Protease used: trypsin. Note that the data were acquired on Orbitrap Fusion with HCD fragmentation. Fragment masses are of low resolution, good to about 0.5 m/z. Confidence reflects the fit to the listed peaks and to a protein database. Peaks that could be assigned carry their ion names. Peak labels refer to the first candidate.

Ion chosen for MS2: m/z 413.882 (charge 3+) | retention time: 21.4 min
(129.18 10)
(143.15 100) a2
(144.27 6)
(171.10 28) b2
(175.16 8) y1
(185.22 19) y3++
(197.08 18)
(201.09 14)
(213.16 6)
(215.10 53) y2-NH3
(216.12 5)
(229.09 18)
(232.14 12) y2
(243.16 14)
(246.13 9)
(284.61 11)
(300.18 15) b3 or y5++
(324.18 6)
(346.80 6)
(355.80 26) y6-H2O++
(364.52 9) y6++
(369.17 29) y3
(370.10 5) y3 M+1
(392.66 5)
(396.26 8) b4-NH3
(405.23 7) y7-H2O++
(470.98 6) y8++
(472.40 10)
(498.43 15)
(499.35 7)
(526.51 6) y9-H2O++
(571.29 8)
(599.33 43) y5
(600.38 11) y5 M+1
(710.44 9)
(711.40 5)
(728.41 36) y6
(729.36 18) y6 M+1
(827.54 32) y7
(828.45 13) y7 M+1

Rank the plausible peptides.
{"AVEIVETEHGR": 0.99}